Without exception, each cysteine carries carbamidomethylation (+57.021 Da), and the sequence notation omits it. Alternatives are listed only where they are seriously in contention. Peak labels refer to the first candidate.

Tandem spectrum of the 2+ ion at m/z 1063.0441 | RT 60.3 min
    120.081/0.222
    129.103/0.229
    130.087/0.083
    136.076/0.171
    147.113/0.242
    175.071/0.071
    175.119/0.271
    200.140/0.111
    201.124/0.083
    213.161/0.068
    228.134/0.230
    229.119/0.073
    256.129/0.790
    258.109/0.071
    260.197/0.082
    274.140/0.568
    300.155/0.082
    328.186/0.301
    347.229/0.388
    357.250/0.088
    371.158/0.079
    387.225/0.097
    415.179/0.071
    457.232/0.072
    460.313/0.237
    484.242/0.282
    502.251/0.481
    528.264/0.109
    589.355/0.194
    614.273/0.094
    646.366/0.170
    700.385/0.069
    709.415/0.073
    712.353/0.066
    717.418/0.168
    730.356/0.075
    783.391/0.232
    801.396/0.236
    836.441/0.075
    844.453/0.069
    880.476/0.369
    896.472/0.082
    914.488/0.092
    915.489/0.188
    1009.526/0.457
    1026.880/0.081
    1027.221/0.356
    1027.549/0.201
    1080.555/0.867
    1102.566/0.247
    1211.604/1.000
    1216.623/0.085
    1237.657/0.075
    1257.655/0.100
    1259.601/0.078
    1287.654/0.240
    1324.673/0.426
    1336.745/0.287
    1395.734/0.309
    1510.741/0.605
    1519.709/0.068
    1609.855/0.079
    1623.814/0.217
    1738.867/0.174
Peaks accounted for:
y1-H2O	129.103
y1-NH3	130.087
Y immonium	136.076
y1	147.113
b2	175.071
internal LS	201.124
internal VL	213.161
internal LD	229.119
b3-H2O	256.129
internal QE	258.109
y2	260.197
b3	274.140
internal IDA	300.155
internal VLD	328.186
y3	347.229
b4	387.225
internal DIDA	415.179
internal LDID	457.232
y4	460.313
b5-H2O	484.242
b5	502.251
y5	589.355
y6-NH3	700.385
b7-H2O	712.353
y6	717.418
b7	730.356
b8-H2O	783.391
b8	801.396
y7	880.476
b9-H2O	896.472
b9	914.488
y8	1009.526
y9	1080.555
y10	1211.604
y11	1324.673
y12	1395.734
y13	1510.741
b14-NH3	1519.709
y14	1623.814
y15	1738.867
Proposed peptide: SSVLDIDALMAEYQELSLK
Certainty: 99%
Competing matches: none in contention
Modified residues: none
Elemental formula: C93H153N21O33S
Calculated monoisotopic mass: 2124.0660 Da
Source protein: Uncharacterized protein KIAA1671 (KIAA1671, Q9BY89)
Residues: 1196-1214
Precursor neutral mass: 2124.074 Da
Stretches of unproven order: none

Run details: organism=Homo sapiens. Peptides were produced with trypsin as the protease. The technique used to fragment the peptides was HCD.